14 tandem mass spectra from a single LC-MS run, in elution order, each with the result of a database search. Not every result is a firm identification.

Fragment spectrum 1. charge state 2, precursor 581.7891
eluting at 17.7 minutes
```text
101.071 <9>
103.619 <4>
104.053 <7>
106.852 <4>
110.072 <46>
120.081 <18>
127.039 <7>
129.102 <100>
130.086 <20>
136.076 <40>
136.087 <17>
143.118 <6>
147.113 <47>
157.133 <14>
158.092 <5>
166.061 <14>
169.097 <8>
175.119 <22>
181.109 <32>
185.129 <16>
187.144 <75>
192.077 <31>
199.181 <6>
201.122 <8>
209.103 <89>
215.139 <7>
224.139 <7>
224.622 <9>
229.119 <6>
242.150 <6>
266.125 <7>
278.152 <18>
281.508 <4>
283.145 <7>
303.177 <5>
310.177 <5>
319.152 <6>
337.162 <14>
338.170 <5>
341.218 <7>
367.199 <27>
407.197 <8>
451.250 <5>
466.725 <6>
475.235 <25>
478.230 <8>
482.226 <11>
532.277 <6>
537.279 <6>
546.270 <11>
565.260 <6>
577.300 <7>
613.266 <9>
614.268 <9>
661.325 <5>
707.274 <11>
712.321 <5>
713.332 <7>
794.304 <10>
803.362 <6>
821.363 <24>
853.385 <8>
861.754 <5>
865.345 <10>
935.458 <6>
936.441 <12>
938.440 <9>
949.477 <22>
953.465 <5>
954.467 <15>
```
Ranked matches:
- AHQLVMDGYK isolated at M+1 [high]
Annotation: imm Q at 101.071, imm M at 104.053, imm H at 110.072, y1-H2O at 129.102, y1-NH3 at 130.086, imm Y at 136.076, y1 at 147.113, a2 at 181.109, b2 at 209.103, y2 at 310.177, b3-H2O at 319.152, b3 at 337.162, internal QLV at 341.218, y3 at 367.199, y4 at 482.226, y5 at 613.266, y5 M+1 at 614.268, y8-H2O at 935.458, y8-NH3 at 936.441, y8 at 953.465, y8 M+1 at 954.467

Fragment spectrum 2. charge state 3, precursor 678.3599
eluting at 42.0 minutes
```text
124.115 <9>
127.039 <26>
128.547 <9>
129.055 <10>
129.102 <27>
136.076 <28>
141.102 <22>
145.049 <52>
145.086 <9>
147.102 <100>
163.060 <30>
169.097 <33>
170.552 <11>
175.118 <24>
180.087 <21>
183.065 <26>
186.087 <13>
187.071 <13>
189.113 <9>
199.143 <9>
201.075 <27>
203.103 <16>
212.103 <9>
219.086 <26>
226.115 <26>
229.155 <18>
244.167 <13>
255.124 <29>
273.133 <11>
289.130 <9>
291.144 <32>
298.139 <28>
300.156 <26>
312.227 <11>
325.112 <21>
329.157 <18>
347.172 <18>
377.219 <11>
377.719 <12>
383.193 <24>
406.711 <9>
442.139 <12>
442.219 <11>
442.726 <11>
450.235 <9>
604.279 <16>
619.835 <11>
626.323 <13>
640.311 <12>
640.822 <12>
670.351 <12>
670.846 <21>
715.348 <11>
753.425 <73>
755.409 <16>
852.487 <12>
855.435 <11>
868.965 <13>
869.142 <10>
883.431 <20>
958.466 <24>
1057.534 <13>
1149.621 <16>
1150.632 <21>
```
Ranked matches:
- RGDGSGGKPAPAEVPAAPLER isolated at M+1 [high]
Annotation: y1 at 175.118, b3 at 329.157, y7²⁺ at 377.219, y7²⁺ M+1 at 377.719, b9²⁺ at 406.711, b10²⁺ at 442.219, b14²⁺ at 640.311, b8 at 715.348, y7 at 753.425, y8 at 852.487, a10 at 855.435, b10 at 883.431, y11 at 1149.621, y11 M+1 at 1150.632

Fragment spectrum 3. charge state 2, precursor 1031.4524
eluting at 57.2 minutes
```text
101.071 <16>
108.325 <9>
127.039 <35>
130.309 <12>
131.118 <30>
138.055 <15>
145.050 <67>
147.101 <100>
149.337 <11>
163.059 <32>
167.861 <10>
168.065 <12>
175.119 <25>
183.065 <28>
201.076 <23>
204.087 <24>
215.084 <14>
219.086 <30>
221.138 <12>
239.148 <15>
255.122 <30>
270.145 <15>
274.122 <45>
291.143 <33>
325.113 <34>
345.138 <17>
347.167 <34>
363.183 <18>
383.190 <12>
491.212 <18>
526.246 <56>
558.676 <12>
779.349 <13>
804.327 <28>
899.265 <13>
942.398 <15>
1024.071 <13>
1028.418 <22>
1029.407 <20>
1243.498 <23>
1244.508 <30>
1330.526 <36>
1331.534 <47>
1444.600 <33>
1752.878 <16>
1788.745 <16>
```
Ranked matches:
- LC[Carbamidomethyl]SEQLSSQ[Deamidated]SHYDYGMR [low]
- LC[Carbamidomethyl]SEQLSSQSHYDYGMR isolated at M+1 [low]
A deamidated peptide is hard to tell from a heavier isotope of the unmodified one.
Annotation for the first candidate: imm Q at 101.071, y1 at 175.119, b2 at 274.122, internal SEQ at 345.138, y3 at 363.183, y4 at 526.246, y6 at 804.327, y8 at 1028.418, y10 at 1244.508, y11 at 1331.534, y12 at 1444.600, y15 at 1788.745

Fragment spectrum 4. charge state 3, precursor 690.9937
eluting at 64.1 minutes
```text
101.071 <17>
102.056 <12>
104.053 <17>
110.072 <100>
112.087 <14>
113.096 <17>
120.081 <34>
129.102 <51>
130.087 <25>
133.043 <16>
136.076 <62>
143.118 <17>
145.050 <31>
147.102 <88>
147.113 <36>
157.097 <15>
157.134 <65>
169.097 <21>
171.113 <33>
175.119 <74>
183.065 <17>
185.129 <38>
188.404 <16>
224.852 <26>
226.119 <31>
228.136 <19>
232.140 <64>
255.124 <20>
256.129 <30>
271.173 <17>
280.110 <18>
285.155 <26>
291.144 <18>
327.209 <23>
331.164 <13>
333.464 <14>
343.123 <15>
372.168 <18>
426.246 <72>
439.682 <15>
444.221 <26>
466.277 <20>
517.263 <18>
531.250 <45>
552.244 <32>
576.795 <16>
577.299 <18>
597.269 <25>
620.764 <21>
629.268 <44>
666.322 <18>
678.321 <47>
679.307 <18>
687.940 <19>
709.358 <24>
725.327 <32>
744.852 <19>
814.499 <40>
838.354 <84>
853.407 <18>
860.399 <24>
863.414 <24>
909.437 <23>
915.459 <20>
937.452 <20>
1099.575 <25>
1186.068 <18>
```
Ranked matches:
- KNSINSSEVSSVC[Carbamidomethyl]FSPDGR isolated at M+1 [high]
Annotation: imm E at 102.056, imm R-NH3 at 112.087, imm F at 120.081, imm C(cam) at 133.043, y1 at 175.119, b2-NH3 at 226.119, y2 at 232.140, y4 at 444.221, y5 at 531.250, y11-NH3²⁺ at 597.269, y6 at 678.321, y7 at 838.354

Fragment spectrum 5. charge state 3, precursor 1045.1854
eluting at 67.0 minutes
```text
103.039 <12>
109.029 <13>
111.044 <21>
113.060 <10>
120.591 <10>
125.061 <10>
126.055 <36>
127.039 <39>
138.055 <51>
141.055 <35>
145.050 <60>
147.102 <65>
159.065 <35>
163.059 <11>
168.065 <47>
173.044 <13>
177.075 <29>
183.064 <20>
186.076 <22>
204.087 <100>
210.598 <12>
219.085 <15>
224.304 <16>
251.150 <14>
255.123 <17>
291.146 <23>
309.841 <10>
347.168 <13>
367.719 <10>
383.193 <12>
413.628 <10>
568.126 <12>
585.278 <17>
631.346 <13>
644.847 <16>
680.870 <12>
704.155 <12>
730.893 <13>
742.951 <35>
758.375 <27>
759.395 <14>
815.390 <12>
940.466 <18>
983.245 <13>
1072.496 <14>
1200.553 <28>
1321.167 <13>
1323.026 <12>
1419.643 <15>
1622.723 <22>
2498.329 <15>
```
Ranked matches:
- RPVPAAAAAQQQVATASDAGAGAEQGPPTNSSR isolated at M+1 [low]
Annotation: b8²⁺ at 367.719, b13²⁺ at 644.847, b15²⁺ at 730.893, y7 at 758.375, y8 at 815.390, y10 at 1072.496, y12 at 1200.553

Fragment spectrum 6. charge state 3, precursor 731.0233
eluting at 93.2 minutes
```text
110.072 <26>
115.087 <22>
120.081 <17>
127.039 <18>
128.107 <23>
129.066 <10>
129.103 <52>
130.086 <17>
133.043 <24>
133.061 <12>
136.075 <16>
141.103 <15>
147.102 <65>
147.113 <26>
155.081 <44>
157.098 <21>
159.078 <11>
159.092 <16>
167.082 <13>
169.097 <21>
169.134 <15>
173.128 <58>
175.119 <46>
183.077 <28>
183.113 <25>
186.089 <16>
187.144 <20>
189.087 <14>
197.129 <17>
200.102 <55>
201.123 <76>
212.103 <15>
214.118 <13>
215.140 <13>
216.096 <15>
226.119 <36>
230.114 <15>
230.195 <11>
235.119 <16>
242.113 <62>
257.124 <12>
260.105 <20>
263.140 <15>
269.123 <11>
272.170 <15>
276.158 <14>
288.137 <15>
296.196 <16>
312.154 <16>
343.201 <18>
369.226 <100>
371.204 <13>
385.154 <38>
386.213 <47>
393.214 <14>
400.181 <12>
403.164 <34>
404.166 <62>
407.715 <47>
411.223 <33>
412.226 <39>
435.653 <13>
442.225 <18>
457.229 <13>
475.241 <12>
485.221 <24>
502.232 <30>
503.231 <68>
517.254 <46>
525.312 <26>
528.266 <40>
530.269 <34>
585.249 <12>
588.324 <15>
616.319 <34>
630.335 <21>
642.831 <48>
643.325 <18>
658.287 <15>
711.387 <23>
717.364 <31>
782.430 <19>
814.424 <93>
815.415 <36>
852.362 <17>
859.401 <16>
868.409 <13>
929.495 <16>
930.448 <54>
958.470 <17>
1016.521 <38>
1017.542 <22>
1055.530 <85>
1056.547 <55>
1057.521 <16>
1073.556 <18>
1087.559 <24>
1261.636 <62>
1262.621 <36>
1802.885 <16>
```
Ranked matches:
- ASTGTVGM[Oxidation]GAASGAPGSPSLMPNR isolated at M+1 [high]
Annotation: b2 at 159.078, y1 at 175.119, internal GAA at 200.102, internal AAS-H2O at 212.103, internal ASG at 216.096, internal GAP at 226.119, internal AAS at 230.114, b3-H2O at 242.113, y3 at 386.213, b5-H2O at 400.181, y7²⁺ at 407.715, y8-H2O²⁺ at 442.225, b6 at 517.254, y10²⁺ at 528.266, y5 at 630.335, y6 at 717.364, y7 at 814.424, y9 at 958.470, y10 at 1055.530

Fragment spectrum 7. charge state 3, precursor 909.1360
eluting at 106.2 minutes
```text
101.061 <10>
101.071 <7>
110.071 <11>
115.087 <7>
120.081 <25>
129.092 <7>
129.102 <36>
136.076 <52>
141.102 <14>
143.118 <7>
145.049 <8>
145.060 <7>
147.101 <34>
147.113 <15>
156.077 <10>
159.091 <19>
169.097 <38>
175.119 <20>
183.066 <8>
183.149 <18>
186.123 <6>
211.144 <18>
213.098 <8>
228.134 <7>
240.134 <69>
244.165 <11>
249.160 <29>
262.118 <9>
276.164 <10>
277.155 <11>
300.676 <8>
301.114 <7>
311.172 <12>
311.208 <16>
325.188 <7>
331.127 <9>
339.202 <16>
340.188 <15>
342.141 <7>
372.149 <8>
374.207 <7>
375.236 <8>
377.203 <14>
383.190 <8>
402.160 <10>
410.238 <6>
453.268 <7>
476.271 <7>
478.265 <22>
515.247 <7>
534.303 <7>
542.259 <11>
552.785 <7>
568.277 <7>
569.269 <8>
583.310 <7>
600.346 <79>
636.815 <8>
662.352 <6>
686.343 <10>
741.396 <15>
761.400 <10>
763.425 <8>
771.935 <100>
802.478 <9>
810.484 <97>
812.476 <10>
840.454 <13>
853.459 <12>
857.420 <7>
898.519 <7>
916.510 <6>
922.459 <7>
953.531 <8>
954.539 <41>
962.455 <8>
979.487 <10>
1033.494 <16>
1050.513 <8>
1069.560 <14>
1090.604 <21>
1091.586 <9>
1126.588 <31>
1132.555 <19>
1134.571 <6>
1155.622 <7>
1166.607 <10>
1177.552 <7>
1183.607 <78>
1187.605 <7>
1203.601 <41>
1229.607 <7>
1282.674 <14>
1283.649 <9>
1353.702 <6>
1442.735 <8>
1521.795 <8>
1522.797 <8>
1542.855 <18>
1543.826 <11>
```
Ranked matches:
- YKAEVAN[Deamidated]GGAAVAPAAVGGDGSPLPGAVTR isolated at M+1 [high]
Annotation: imm Y at 136.076, y1 at 175.119, internal AVG at 228.134, internal APA at 240.134, y2 at 276.164, y6²⁺ at 300.676, internal AN[Deamidated]GG at 301.114, internal APAA at 311.172, internal PGAV at 325.188, internal AVAP at 339.202, y3 at 375.236, y6-NH3 at 583.310, y6 at 600.346, b6 at 662.352, b15²⁺ at 686.343, y17²⁺ at 761.400, y8 at 810.484, y10 at 954.539, b10 at 962.455, b11 at 1033.494, y11 at 1069.560, y12 at 1126.588, b12 at 1132.555, y13 at 1183.607, b13 at 1203.601, y14 at 1282.674, b14-NH3 at 1283.649, y15 at 1353.702, b16 at 1442.735, y17 at 1521.795, y17 M+1 at 1522.797

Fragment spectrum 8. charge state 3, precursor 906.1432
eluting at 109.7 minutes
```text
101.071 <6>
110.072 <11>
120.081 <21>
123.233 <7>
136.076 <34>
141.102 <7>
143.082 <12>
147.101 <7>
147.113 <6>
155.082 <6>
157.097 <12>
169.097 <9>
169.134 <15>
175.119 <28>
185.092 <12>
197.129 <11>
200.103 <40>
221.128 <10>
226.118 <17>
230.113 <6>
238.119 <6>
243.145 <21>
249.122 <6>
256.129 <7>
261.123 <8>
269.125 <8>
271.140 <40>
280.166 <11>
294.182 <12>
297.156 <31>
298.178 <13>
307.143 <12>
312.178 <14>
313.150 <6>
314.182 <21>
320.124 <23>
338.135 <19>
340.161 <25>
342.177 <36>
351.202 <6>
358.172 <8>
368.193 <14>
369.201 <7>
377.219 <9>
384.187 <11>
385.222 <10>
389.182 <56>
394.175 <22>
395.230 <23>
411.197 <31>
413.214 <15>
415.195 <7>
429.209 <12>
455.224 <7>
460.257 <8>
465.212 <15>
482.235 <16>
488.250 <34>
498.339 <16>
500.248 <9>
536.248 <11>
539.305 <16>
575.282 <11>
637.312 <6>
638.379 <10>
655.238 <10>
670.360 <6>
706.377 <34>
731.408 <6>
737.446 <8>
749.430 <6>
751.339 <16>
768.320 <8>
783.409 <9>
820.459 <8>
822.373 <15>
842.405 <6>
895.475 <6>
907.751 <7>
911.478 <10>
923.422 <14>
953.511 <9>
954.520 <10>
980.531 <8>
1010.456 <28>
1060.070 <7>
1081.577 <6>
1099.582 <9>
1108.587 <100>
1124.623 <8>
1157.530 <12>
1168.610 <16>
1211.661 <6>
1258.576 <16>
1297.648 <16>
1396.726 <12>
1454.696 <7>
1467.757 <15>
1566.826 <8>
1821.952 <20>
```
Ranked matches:
- AAGAAASPPVTPSAVAVESTNEVVNIHR isolated at M+1 [very high]
Annotation: imm H at 110.072, b2 at 143.082, y1 at 175.119, b3 at 200.103, internal AAS at 230.113, internal ASP-H2O at 238.119, a4 at 243.145, internal ASP at 256.129, b4 at 271.140, internal PVT-H2O at 280.166, internal PPV at 294.182, internal PVT at 298.178, y2 at 312.178, a5 at 314.182, b5 at 342.177, a6 at 385.222, internal PPVT at 395.230, b6 at 413.214, b7-H2O at 482.235, b7 at 500.248, y4 at 539.305, y5 at 638.379, y6 at 737.446, y17²⁺ at 911.478, y8 at 980.531, y20²⁺ at 1060.070, y9 at 1081.577, y21-H2O²⁺ at 1099.582, y21²⁺ at 1108.587, y10 at 1168.610, y11 at 1297.648, y12 at 1396.726, y13 at 1467.757, y14 at 1566.826, y17 at 1821.952

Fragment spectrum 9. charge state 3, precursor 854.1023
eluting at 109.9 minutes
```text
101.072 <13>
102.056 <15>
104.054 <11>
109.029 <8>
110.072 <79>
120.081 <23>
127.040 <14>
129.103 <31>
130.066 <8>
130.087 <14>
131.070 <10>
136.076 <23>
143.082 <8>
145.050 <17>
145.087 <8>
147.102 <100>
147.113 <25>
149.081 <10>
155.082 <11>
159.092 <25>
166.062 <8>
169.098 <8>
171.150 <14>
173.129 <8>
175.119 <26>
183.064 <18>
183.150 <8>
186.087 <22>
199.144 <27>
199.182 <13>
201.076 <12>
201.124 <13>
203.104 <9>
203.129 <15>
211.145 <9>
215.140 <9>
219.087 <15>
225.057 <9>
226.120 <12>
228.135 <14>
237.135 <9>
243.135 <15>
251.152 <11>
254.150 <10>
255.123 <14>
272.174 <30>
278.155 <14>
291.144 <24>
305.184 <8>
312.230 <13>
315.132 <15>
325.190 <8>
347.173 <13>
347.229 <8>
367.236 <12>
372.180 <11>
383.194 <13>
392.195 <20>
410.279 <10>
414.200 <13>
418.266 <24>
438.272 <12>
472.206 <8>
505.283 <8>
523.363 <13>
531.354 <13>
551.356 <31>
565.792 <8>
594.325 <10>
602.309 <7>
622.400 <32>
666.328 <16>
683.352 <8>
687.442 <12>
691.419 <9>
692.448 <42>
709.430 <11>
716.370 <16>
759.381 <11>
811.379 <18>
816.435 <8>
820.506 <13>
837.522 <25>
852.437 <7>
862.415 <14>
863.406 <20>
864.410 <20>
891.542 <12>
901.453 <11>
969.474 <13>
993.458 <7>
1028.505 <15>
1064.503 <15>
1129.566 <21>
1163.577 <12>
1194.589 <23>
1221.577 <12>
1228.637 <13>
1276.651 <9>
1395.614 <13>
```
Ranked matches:
- LEELHHAALDVHGGIDAFEINMK isolated at M+1 [high]
Annotation: imm E at 102.056, imm M at 104.054, imm H at 110.072, imm F at 120.081, y1-H2O at 129.103, y1-NH3 at 130.087, y1 at 147.113, a2 at 215.140, internal GGI at 228.135, b2 at 243.135, y2 at 278.155, b3 at 372.180, y3 at 392.195, y4 at 505.283, y12²⁺ at 666.328, b12²⁺ at 683.352, b6 at 759.381, y7 at 852.437, b8 at 901.453, y18²⁺ at 969.474, b10 at 1129.566, y11 at 1194.589, b11 at 1228.637

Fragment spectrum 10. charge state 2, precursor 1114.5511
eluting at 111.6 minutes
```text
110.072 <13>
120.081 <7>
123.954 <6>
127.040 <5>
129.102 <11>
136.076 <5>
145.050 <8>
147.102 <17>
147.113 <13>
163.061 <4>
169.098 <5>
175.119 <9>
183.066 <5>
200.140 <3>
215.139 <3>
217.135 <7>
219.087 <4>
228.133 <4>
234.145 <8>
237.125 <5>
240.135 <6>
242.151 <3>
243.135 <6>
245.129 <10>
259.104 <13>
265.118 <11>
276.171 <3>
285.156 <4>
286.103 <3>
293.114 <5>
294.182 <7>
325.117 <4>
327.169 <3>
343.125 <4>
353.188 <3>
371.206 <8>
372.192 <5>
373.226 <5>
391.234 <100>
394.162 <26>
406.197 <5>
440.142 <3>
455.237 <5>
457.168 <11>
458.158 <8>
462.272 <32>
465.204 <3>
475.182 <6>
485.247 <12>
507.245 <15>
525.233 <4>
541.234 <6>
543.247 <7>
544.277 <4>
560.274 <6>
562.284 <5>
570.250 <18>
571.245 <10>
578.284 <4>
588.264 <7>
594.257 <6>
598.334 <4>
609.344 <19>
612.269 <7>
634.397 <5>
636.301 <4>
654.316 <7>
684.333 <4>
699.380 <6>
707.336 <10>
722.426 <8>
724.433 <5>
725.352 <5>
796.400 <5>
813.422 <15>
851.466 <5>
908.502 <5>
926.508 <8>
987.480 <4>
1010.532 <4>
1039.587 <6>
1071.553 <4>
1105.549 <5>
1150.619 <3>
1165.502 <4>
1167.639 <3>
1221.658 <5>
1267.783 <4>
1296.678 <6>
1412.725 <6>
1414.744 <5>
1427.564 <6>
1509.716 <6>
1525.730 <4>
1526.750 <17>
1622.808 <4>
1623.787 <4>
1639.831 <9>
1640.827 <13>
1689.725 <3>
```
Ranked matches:
- ESSGNILDDEQLINTLNHSK isolated at M+1 [very high]
Annotation: imm H at 110.072, y1-H2O at 129.102, y1 at 147.113, y2 at 234.145, internal SGN at 259.104, internal GNI at 285.156, b3-H2O at 286.103, b4-H2O at 343.125, y3 at 371.206, internal SGNI at 372.192, b5-H2O at 457.168, b5-NH3 at 458.158, b5 at 475.182, y4 at 485.247, b6-H2O at 570.250, b6-NH3 at 571.245, b6 at 588.264, y5 at 598.334, y6 at 699.380, y7-NH3 at 796.400, y7 at 813.422, y8-H2O at 908.502, y8 at 926.508, y9 at 1039.587, prec-NH3²⁺ at 1105.549, y10-NH3 at 1150.619, y10 at 1167.639, y11 at 1296.678, y13-NH3 at 1509.716, y13 at 1526.750, y14-NH3 at 1622.808, y14 at 1639.831, y14 M+1 at 1640.827

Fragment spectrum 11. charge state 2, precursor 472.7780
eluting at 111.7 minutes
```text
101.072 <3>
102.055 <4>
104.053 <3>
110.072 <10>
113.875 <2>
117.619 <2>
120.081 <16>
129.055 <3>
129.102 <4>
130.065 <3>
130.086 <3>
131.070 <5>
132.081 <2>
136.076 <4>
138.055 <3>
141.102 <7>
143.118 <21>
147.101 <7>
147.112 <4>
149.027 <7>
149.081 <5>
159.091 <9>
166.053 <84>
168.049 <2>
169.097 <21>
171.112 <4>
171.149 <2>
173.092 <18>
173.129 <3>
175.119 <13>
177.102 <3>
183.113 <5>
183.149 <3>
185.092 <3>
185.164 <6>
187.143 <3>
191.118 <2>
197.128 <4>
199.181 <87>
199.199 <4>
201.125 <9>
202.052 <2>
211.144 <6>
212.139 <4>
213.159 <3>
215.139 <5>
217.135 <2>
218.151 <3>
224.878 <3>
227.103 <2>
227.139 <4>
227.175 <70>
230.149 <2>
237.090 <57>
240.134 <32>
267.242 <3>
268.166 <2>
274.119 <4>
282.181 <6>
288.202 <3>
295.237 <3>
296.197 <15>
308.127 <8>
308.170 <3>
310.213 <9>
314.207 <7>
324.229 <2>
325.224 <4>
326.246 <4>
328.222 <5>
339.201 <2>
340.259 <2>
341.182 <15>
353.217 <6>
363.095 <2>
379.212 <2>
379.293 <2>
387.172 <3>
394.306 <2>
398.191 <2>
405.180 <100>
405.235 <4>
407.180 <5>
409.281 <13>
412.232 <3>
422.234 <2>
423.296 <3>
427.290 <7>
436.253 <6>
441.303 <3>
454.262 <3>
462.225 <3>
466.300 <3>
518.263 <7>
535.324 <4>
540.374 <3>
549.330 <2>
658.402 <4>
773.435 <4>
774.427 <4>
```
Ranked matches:
- LLVTLPAAM[Oxidation] [very high]
Annotation: y1-CH4SO at 102.055, imm M at 104.053, internal PA-CO at 141.102, y1 at 166.053, internal PA at 169.097, y2-CH4SO at 173.092, internal VT-CO at 173.129, internal VT-H2O at 183.113, internal LP-CO at 183.149, internal LV-CO at 185.164, internal TL-CO at 187.143, internal TL-H2O at 197.128, a2 at 199.181, internal VT at 201.125, internal LP at 211.144, internal LV at 213.159, internal TL at 215.139, b2 at 227.175, y2 at 237.090, internal PAA at 240.134, internal LPA at 282.181, internal LVT-H2O at 296.197, y3 at 308.127, internal LVT at 314.207, b3 at 326.246, y4-CH4SO at 341.182, internal LPAA at 353.217, y4-H2O at 387.172, y4 at 405.180, b4-H2O at 409.281, b4 at 427.290, y5-CH4SO at 454.262, y5 at 518.263, b5 at 540.374

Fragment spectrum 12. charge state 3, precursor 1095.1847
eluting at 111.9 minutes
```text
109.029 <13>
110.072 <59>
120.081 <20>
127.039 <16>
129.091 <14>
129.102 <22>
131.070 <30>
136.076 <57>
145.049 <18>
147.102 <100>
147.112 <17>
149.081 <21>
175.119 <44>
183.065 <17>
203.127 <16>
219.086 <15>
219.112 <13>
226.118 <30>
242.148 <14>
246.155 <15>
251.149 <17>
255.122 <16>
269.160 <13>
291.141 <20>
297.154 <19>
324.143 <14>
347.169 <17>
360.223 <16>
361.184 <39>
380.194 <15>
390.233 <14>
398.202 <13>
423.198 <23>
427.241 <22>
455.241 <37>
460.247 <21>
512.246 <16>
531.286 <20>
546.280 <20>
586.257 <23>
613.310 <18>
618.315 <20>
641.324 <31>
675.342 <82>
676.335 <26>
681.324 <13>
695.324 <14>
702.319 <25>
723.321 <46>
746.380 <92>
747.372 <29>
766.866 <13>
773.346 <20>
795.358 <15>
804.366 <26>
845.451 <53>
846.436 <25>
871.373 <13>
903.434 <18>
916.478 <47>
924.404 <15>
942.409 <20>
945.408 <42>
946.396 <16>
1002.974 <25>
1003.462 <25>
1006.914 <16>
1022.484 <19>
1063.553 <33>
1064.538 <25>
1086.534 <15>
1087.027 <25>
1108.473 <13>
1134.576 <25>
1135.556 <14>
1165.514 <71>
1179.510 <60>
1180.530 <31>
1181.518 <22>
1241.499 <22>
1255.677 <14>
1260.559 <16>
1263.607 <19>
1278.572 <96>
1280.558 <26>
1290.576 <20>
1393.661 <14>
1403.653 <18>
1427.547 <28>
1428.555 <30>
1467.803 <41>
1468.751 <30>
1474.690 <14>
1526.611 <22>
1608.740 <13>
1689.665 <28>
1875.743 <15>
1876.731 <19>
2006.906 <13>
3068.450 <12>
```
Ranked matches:
- HTYTAGAAGDYAVPAGATNTEEAFAVAGSAVGER isolated at M+1 [high]
- HTYTAGAAGDYAVPAGATN[Deamidated]TEEAFAVAGSAVGER [very low]
A deamidated peptide is hard to tell from a heavier isotope of the unmodified one.
Annotation for the first candidate: imm H at 110.072, imm F at 120.081, imm Y at 136.076, y1 at 175.119, internal PAG at 226.118, internal AVA at 242.148, internal PAGA at 297.154, y3 at 361.184, internal PAGAT at 398.202, y4 at 460.247, internal PAGATN at 512.246, y5 at 531.286, y6 at 618.315, y7 at 675.342, b7 at 702.319, y8 at 746.380, y15²⁺ at 747.372, b8 at 773.346, y9 at 845.451, y10 at 916.478, b10 at 945.408, y21²⁺ at 1002.974, y11 at 1063.553, b11 at 1108.473, y12 at 1134.576, b12 at 1179.510, b13-H2O at 1260.559, b13 at 1278.572, b30-NH3²⁺ at 1403.653

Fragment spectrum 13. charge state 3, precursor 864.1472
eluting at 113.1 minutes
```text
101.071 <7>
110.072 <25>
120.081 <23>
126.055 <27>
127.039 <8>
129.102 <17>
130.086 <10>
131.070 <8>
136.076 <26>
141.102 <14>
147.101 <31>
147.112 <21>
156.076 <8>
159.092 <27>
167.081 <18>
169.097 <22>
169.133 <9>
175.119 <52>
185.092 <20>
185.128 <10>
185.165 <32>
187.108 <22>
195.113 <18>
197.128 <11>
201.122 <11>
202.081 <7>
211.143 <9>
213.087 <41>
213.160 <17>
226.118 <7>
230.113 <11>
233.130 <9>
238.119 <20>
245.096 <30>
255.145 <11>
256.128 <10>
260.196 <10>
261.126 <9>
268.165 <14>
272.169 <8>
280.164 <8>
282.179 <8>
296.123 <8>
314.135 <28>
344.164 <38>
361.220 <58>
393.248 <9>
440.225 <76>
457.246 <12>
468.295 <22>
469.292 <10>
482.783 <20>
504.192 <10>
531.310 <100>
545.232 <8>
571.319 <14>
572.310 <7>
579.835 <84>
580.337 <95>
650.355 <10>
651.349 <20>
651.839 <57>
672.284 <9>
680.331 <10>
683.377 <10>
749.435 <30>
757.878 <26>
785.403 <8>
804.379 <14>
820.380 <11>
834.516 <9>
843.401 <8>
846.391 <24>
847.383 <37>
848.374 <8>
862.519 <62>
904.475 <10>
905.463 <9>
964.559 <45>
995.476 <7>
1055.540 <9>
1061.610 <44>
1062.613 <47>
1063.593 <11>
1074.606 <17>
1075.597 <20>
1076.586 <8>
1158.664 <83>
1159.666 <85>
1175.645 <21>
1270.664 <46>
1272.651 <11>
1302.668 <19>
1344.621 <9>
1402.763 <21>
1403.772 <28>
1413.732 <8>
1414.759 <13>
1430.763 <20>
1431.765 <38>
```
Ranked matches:
- RAPDPLVLPDTPSAPPPALSQPPVR isolated at M+2 [very high]
Annotation: imm Q at 101.071, y1 at 175.119, internal PSA-H2O at 238.119, internal PSA at 256.128, internal PAL at 282.179, internal PDT-H2O at 296.123, internal PDT at 314.135, b4 at 440.225, y4 at 468.295, y9²⁺ at 482.783, y10²⁺ at 531.310, y11-NH3²⁺ at 571.319, y11²⁺ at 579.835, y11²⁺ M+1 at 580.337, y6 at 683.377, b7 at 749.435, a8 at 834.516, b8 at 862.519, y9 at 964.559, y10 at 1061.610, y10 M+1 at 1062.613, y11 at 1158.664, y11 M+1 at 1159.666, b11 at 1175.645, a14 at 1402.763, a14 M+1 at 1403.772, b14-NH3 at 1413.732, b14 at 1430.763, b14 M+1 at 1431.765

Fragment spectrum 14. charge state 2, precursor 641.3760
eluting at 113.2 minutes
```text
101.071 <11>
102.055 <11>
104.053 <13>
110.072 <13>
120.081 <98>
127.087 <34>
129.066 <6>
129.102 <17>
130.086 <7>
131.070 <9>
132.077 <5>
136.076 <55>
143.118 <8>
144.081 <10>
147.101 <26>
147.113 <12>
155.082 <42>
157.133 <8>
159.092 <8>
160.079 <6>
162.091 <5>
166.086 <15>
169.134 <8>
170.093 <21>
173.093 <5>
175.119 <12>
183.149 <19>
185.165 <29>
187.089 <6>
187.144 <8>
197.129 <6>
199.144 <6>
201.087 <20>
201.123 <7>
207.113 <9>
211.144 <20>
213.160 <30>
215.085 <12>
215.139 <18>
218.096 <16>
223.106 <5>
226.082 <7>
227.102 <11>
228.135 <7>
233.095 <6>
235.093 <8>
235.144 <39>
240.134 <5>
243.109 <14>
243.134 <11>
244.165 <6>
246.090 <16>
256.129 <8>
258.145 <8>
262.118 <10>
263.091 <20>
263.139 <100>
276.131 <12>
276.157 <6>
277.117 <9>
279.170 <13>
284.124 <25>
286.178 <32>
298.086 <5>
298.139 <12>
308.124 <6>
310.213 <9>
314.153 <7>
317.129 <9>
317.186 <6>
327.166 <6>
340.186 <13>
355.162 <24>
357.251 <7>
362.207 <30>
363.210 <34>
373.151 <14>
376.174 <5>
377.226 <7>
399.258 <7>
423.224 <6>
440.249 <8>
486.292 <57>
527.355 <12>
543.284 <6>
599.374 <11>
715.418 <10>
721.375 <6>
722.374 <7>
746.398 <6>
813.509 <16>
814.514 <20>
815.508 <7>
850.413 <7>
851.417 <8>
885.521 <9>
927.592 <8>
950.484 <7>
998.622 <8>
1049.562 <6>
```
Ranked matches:
- GPEAITLLPLEK isolated at M+1 [high]
Annotation: imm E at 102.055, a2 at 127.087, y1-H2O at 129.102, y1-NH3 at 130.086, y1 at 147.113, b2 at 155.082, a3 at 256.129, y2-H2O at 258.145, y2 at 276.157, b3 at 284.124, a4 at 327.166, b4 at 355.162, y4 at 486.292, y5 at 599.374, y7 at 813.509, y7 M+1 at 814.514

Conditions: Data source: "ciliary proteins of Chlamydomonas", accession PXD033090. Sample organism: Chlamydomonas reinhardtii. Cilia isolated by pH shock deciliation and sucrose gradient; RIPA lysis, acetone precipitation, reduction/alkylation, trypsin digestion in SDC; nano-LC C18 (EASY-nLC1200) on Q Exactive HF-X, DDA top 20 HCD; label-free quantification. Experimental condition: strain: 21gr (CC-1690, mt+); genotype: wild type; material: cilia. The protease here was trypsin. Acquired with HCD fragmentation.